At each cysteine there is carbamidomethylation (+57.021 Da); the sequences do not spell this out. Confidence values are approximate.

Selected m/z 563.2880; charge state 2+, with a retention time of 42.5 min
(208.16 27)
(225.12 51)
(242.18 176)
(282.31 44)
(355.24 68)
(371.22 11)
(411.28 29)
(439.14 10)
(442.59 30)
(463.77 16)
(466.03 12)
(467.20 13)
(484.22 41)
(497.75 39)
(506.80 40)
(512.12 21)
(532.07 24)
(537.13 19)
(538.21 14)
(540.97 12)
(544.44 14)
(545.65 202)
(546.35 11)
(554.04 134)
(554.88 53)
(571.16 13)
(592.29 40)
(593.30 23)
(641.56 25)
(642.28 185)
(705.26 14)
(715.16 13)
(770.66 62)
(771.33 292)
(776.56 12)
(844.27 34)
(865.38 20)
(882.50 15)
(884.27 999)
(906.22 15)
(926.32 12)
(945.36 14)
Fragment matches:
* 225.12 = b2-NH3
* 242.18 = b2
* 282.31 = y2
* 355.24 = b3
* 411.28 = y3
* 484.22 = b4
* 497.75 = y8-H2O++
* 506.80 = y8++
* 642.28 = y5
* 771.33 = y6
* 844.27 = b7
* 884.27 = y7
Leading candidate: LQLEACETR(+6.02) [99%]
Modified residues: a heavy SILAC label on R9
Chemical formula: C39[13C]6H78N14O17S
Calculated monoisotopic mass: 1124.5591 Da
Mass error: +2.1 ppm
Explained intensity: 69%
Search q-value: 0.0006
Precursor neutral mass: 1124.561 Da
Order taken from the database: A5-C6, T8-R9

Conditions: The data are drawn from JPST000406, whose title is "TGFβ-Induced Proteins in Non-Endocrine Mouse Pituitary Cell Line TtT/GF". Origin (species): Mus musculus. The sample: strain: TtT/GF; material: cultured cells; silac mix: vehicle (light) and TGFβ (heavy); fraction: fraction 4. The enzyme used for digestion was trypsin. The mass spectrometer was LTQ Orbitrap. Fragment m/z values are accurate only to about 0.5.